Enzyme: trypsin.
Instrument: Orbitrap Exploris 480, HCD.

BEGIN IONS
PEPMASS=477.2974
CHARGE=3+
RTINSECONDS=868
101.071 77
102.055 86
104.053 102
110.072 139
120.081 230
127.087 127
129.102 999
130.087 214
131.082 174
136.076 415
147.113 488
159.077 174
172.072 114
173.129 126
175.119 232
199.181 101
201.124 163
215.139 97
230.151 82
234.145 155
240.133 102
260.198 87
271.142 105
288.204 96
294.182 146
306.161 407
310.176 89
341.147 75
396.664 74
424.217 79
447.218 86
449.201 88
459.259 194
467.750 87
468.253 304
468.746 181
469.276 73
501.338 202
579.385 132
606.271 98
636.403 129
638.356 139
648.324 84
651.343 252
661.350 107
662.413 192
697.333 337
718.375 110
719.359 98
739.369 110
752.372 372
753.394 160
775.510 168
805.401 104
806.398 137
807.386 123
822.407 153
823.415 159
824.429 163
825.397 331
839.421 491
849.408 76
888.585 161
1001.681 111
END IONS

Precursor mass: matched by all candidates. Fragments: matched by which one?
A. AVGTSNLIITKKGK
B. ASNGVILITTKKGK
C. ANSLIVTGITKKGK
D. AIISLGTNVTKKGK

B, ASNGVILITTKKGK.

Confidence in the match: 0.99
Annotated peaks: y1-H2O = 129.102 | y1 = 147.113 | y1-NH3 = 130.087 | y9++ = 501.338 | y6 = 662.413 | a2 = 131.082 | b2 = 159.077 | y7 = 775.510 | y8 = 888.585 | b7-NH3 = 638.356 | y11++ = 579.385 | y12++ = 636.403 | y9 = 1001.681 | internal-NGV = 271.142